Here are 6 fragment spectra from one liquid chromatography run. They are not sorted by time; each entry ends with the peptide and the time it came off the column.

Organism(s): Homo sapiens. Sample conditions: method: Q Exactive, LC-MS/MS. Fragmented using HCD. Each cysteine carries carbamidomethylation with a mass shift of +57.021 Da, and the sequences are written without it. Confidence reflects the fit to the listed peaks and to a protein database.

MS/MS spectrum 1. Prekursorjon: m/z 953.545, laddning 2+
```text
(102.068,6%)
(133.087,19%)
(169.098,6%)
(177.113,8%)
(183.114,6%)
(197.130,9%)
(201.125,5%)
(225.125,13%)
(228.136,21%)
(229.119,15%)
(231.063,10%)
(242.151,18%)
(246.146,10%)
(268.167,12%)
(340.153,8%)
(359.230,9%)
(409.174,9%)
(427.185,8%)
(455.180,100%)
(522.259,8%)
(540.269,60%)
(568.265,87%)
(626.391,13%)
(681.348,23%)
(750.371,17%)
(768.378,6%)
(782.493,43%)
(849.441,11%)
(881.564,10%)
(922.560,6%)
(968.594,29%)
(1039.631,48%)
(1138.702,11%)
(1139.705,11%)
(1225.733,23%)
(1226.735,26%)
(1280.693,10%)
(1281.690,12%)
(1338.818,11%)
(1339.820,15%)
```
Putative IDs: {"(-17.03)-QIDDILSVASVRPAVLQV": "high, 99%"}
Explained peaks: 169.098 (int(PA)), 183.114 (int(LS-H2O)), 197.130 (a2), 201.125 (int(LS)), 225.125 (b2), 228.136 (y2-H2O), 229.119 (y2-NH3), 231.063 (int(DD)), 242.151 (int(LQ)), 246.146 (y2), 268.167 (int(PAV)), 340.153 (b3), 359.230 (y3), 427.185 (a4), 455.180 (b4), 540.269 (a5), 568.265 (b5), 626.391 (y6), 681.348 (b6), 750.371 (b7-H2O), 768.378 (b7), 782.493 (y7), 849.441 (b8-H2O), 881.564 (y8), 968.594 (y9), 1039.631 (y10), 1138.702 (y11), 1139.705 (y11 13C), 1225.733 (y12), 1226.735 (y12 13C), 1280.693 (b12), 1281.690 (b12 13C), 1338.818 (y13), 1339.820 (y13 13C)
Elution time: 210.8 minutes

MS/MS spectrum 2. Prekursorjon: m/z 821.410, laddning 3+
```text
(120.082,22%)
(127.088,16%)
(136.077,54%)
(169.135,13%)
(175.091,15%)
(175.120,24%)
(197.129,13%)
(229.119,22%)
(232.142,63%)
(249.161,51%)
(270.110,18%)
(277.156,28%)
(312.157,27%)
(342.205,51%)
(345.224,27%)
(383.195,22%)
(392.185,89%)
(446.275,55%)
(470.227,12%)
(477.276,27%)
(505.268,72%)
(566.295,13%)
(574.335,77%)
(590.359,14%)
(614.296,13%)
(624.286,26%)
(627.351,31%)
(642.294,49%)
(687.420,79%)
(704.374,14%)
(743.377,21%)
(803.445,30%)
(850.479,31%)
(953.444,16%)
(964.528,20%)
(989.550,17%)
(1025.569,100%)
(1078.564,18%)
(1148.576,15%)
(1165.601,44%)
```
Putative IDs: {"AMGPDGLPVDASSVSNNYIQTLGR": "high, 99%"}
Explained peaks: 136.077 (immonium Y), 169.135 (int(PV-CO)), 175.091 (a2), 175.120 (y1), 197.129 (int(PV)), 232.142 (y2), 249.161 (int(YI-CO)), 270.110 (int(GPD)), 277.156 (int(YI)), 312.157 (int(PVD)), 345.224 (y3), 383.195 (int(PDGL)), 446.275 (y4), 470.227 (int(PVDAS)), 574.335 (y5), 614.296 (a7), 624.286 (b7-H2O), 642.294 (b7), 687.420 (y6), 850.479 (y7), 953.444 (b10), 964.528 (y8), 1078.564 (y9), 1148.576 (y10-NH3), 1165.601 (y10)
Elution time: 165.6 minutes

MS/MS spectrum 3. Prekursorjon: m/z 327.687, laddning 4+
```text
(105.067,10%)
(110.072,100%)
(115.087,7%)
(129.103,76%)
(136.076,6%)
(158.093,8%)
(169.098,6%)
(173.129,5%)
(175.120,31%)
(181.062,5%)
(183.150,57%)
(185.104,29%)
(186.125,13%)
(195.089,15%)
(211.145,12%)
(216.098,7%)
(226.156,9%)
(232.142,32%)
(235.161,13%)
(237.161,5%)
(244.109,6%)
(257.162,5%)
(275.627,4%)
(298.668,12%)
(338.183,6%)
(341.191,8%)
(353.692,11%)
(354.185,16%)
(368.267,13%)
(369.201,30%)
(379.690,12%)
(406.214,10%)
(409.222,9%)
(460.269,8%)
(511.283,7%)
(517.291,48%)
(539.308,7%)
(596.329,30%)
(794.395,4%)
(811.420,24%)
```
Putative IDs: {"TGKPISQGGIHGR": "high, 99%"}
Explained peaks: 110.072 (immonium H), 158.093 (y1-NH3), 175.120 (y1), 183.150 (int(PI-CO)), 185.104 (y3^2), 186.125 (int(GK)), 195.089 (int(HG)), 211.145 (int(PI)), 216.098 (int(SQ)), 226.156 (int(KP)), 232.142 (y2), 298.668 (y6^2), 341.191 (y10^3), 354.185 (y7-NH3^2), 369.201 (y3), 406.214 (y8^2), 511.283 (y10^2), 539.308 (y5), 596.329 (y6), 794.395 (y8-NH3), 811.420 (y8)
Elution time: 11.2 minutes

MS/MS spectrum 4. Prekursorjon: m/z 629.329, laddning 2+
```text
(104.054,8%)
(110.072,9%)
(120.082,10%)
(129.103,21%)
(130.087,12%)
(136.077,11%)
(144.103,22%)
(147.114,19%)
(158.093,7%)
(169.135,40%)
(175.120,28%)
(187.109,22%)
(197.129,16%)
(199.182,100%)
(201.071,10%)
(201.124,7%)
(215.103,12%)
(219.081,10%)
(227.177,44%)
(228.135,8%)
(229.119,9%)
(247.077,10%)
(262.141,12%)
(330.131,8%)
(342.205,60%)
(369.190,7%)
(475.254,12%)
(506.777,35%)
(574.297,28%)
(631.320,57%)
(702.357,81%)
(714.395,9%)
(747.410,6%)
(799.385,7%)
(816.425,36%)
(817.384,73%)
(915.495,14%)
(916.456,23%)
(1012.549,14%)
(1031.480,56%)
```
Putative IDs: {"LLDVDAGPSTNR": "high, 99%"}
Explained peaks: 158.093 (y1-NH3), 175.120 (y1), 187.109 (int(DV-CO)), 199.182 (a2), 201.124 (int(LD-CO)), 215.103 (int(DV)), 227.177 (b2), 229.119 (int(LD)), 330.131 (int(DVD)), 342.205 (b3), 574.297 (y5), 631.320 (y6), 702.357 (y7), 817.384 (y8), 916.456 (y9), 1031.480 (y10)
Elution time: 57.8 minutes

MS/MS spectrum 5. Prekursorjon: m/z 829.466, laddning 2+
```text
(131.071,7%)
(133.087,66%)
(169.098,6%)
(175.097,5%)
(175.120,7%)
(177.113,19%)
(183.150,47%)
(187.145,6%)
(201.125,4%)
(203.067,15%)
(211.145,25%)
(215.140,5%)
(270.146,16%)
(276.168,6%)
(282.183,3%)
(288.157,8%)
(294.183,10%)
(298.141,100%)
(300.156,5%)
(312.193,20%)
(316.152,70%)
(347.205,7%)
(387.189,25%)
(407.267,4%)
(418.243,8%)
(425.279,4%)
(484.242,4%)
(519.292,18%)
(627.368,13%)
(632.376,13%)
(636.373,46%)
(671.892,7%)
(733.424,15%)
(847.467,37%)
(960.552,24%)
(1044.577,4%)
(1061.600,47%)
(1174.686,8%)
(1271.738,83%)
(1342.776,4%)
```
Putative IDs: {"DSLAPITLNTITAATR": "high, 99%"}
Explained peaks: 169.098 (int(AP)), 175.120 (y1), 183.150 (int(PI-CO)), 187.145 (int(IT-CO)), 201.125 (int(SL)), 203.067 (b2), 211.145 (int(PI)), 215.140 (int(IT)), 276.168 (y2), 282.183 (int(LAP)), 288.157 (a3), 294.183 (int(PIT-H2O)), 298.141 (b3-H2O), 312.193 (int(PIT)), 316.152 (b3), 347.205 (y3), 387.189 (b4), 418.243 (y4), 425.279 (int(PITL)), 484.242 (b5), 519.292 (y5), 627.368 (y12-H2O^2), 632.376 (y6), 636.373 (y12^2), 671.892 (y13^2), 733.424 (y7), 847.467 (y8), 960.552 (y9), 1044.577 (y10-NH3), 1061.600 (y10), 1174.686 (y11), 1271.738 (y12), 1342.776 (y13)
Elution time: 160.8 minutes

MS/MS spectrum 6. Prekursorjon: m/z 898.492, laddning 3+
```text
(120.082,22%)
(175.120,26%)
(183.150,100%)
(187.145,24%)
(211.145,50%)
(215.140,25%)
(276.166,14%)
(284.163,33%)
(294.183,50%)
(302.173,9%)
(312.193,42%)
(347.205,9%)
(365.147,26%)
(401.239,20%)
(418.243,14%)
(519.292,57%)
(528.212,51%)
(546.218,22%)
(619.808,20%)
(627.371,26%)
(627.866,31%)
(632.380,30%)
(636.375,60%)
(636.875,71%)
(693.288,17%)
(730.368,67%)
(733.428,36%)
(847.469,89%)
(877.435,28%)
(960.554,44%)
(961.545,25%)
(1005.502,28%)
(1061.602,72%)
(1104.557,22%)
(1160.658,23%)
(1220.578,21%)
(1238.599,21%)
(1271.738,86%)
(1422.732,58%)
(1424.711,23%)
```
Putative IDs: {"STLVIAEHANDSLAPITLNTITAATR": "high, 99%"}
Explained peaks: 175.120 (y1), 183.150 (int(PI-CO)), 187.145 (int(TL-CO)), 211.145 (int(PI)), 215.140 (int(TL)), 276.166 (y2), 284.163 (b3-H2O), 294.183 (int(PIT-H2O)), 302.173 (b3), 312.193 (int(PIT)), 347.205 (y3), 401.239 (b4), 418.243 (y4), 519.292 (y5), 619.808 (b12^2), 627.371 (y12-H2O^2), 627.866 (y12-NH3^2), 632.380 (y6), 636.375 (y12^2), 636.875 (y12^2 13C), 733.428 (y7), 847.469 (y8), 960.554 (y9), 1061.602 (y10), 1238.599 (b12), 1271.738 (y12), 1422.732 (b14)
Elution time: 178.8 minutes